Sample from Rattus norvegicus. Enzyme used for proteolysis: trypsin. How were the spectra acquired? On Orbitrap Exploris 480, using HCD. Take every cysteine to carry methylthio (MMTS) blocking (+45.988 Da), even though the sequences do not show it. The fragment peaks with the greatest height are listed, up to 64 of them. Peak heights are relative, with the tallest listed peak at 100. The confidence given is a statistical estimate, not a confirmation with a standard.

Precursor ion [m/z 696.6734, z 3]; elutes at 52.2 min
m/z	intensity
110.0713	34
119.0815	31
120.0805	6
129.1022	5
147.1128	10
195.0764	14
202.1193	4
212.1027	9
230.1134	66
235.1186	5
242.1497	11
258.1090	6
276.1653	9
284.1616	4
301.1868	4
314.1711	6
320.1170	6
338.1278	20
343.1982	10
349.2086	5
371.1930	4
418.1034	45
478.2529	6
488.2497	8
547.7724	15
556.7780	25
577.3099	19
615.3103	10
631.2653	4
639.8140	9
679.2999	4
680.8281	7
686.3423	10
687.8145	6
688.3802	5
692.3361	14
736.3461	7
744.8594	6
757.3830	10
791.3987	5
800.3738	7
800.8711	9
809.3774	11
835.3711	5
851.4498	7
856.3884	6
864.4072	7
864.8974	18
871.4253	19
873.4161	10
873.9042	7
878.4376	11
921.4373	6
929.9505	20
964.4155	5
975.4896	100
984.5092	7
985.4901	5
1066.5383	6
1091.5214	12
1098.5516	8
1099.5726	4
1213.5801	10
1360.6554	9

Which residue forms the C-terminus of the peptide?
K, that is, lysine.

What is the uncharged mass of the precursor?
First m/z − 1.00728, then × 3: 2086.998 Da.

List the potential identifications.
1. TQLQEQFDNLNAAHETTK, probability 99%

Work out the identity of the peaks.
imm. H 110.0713; imm. F 120.0805; y1-18 129.1022; y1 147.1128; a2 202.1193; b2-18 212.1027; b2 230.1134; int. QL 242.1497; int. QE 258.1090; b3 343.1982; y3 349.2086; int. LQE 371.1930; y4 478.2529; y5 615.3103; y12^2 680.8281; y6 686.3423; y13-17^2 736.3461; y13^2 744.8594; y7 757.3830; y14-18^2 800.3738; y14-17^2 800.8711; y14^2 809.3774; y15-18^2 864.4072; y15-17^2 864.8974; y8 871.4253; y15^2 873.4161; y16-17^2 921.4373; y16^2 929.9505; y9 984.5092; y10 1098.5516; y11 1213.5801; y12 1360.6554
Probably mixed in: MCHPSVDGFTPR (2+), giving b3 418.1034; y5 577.3099; y6 692.3361; y8 878.4376; y9 975.4896